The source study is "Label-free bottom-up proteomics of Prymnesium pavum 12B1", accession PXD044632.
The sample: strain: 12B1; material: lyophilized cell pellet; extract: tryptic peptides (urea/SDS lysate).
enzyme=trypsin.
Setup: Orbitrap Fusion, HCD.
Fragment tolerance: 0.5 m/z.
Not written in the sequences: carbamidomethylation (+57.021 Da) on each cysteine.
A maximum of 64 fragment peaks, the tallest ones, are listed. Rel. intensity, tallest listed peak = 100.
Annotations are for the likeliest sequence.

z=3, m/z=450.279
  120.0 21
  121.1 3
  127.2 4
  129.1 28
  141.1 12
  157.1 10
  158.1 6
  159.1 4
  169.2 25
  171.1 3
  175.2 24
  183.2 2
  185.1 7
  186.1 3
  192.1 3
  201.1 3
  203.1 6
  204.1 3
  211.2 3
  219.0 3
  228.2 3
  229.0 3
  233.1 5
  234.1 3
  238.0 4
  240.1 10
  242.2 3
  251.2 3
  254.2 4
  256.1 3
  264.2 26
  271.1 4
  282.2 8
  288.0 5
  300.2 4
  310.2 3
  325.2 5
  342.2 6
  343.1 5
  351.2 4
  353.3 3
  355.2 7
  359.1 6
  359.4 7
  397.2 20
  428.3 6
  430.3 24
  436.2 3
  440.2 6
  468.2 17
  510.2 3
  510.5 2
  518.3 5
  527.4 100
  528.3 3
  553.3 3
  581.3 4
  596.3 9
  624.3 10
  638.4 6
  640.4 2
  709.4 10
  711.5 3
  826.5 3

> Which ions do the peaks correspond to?
y(5) (527.4), y(5)^2 (264.2), y(1) (175.2), y(4) (430.3), y(1)-H2O (157.1), b(7) (709.4), b(7)^2 (355.2), y(3)-NH3 (342.2), b(6) (638.4), y(7) (711.5), y(5)+i (528.3), b(2) (242.2), y(8) (826.5), y(6) (640.4)

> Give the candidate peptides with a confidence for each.
LKPAIDALPAALR, 0.99

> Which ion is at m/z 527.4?
m/z: 527.4 | Ion: y(5) | Description: the last 5 residues (PAALR), charge 1+

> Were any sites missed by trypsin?
Count: 0.

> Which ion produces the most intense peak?
The peak at m/z 527.4 is y(5): the last 5 residues (PAALR), charge 1+.

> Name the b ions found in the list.
b2, b6 and b7.